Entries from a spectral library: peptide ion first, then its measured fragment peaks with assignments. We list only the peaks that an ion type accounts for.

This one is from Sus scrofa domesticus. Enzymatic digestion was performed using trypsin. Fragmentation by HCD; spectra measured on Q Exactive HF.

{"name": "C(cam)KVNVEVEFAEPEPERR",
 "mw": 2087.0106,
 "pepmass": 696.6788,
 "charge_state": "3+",
 "peaks": [[166.114,110,"y2(2+)"],[175.119,217,"y1"],[214.119,106,"internal VN"],[271.123,239,"b2-18"],[272.105,218,"b2-17"],[279.161,93,"y4(2+)"],[289.133,268,"b2"],[331.220,124,"y2"],[388.201,294,"b3"],[392.209,295,"y6(2+)"],[557.317,143,"y4"],[565.784,159,"y9(2+)"],[643.338,96,"y16(3+)"],[679.839,141,"y11(2+)"],[690.670,82,"prec-18(3+)"],[691.006,128,"prec-17(3+)"],[744.359,274,"y12(2+)"],[766.386,156,"y6-17"],[783.414,167,"y6"],[793.894,186,"y13(2+)"],[842.398,87,"y14-17(2+)"],[850.915,702,"y14(2+)"],[900.449,1000,"y15(2+)"]]}
Probability correct: 99%